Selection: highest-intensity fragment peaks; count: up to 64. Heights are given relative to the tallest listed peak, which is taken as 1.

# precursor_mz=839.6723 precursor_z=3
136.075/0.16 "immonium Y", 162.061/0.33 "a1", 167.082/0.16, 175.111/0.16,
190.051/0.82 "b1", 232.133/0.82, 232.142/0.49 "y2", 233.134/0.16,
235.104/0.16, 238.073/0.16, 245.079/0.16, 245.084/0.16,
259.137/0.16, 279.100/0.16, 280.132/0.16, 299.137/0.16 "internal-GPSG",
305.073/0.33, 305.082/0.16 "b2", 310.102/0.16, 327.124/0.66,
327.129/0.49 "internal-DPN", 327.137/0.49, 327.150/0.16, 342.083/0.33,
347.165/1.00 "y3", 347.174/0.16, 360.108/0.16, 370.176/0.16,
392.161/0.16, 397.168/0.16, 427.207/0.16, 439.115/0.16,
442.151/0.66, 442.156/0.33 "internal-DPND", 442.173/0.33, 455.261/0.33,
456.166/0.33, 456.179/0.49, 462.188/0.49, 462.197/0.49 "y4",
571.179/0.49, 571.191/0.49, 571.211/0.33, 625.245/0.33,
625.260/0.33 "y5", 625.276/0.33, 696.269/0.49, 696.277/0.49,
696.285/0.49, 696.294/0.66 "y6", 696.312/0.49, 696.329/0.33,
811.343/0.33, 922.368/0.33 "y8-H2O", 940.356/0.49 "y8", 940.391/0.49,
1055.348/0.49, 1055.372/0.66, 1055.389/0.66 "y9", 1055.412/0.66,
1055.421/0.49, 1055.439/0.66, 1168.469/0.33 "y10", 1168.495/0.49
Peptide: (+42.01)-M(+15.99)DPNDEYGPSGQIDEDAYDDGR
Confidence: 90%
Modified residues: acetylation on the N-terminus and oxidation on M1
Calculated mass: 2515.9558 Da
Share of listed intensity explained: 30%
Cleavages seen: 10 of 21
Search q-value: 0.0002

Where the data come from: The sample was prepared from Chlamydomonas reinhardtii. Cell lysis, methanol-chloroform precipitation, trypsin digestion, C18 cleanup, Fe-IMAC phosphopeptide enrichment, nanoUPLC C18 separation, TripleTOF 5600, label-free. The digestion used trypsin. Acquired on TripleTOF 5600.